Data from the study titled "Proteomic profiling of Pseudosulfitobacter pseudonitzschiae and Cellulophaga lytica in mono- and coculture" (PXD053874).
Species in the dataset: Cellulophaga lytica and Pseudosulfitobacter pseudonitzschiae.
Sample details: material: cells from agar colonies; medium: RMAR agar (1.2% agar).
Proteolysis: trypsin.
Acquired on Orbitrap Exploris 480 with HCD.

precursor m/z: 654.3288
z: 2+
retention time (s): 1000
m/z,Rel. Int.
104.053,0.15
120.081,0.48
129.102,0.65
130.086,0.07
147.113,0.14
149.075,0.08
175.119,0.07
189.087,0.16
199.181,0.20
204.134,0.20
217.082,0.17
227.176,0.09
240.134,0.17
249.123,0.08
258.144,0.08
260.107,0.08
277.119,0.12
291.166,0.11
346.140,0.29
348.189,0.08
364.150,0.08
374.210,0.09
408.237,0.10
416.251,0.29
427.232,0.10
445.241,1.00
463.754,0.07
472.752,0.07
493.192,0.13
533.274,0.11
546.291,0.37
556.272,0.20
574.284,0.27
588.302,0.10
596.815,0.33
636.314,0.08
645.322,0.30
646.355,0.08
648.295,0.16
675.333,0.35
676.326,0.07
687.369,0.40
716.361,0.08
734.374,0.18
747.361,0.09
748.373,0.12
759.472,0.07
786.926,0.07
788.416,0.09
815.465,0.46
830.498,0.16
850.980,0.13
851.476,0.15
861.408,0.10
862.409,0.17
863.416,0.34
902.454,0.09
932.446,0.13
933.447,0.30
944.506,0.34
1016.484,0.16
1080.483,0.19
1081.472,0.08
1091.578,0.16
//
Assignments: [(147.113, "y1 +K"), (204.134, "y2 +G"), (291.166, "y3 +S"), (348.189, "y4 +G"), (445.241, "y5 +P"), (574.284, "y6 +E"), (687.369, "y7 +I"), (815.465, "y8 +K"), (408.237, "y8²⁺"), (944.506, "y9 +E"), (472.752, "y9²⁺"), (1091.578, "y10 +F"), (546.291, "y10²⁺"), (596.815, "y11²⁺ +T"), (217.082, "b2 +DT"), (364.150, "b3 +F"), (493.192, "b4 +E"), (734.374, "b6 +KI"), (863.416, "b7 +E"), (129.102, "y1-H2O"), (130.086, "y1-NH3"), (427.232, "y5-H2O"), (556.272, "y6-H2O"), (463.754, "y9-H2O²⁺"), (588.302, "y11-NH3²⁺"), (346.140, "b3-H2O"), (716.361, "b6-H2O"), (189.087, "a2"), (645.322, "parent-H2O²⁺"), (240.134, "int. EK-H2O"), (249.123, "int. TF"), (258.144, "int. EK"), (277.119, "int. FE"), (120.081, "imm(F)")]
Proposed sequence: DTFEKIEPGSGK [0.99]
Elemental formula: C57H90N14O21
Calculated monoisotopic mass: 1306.6405 Da
Mass error: +1.9 ppm
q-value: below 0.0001
Protein's organism: Cellulophaga lytica
Precursor neutral mass: 1306.643 Da
Probably mixed in: IIM[+15.9949]ANVDSAAER, 2+, precursor 653.33. Ions: y1 175.119, b2 227.176, b3 374.210, y6 648.295, y7 747.361, y8 861.408, y9 932.446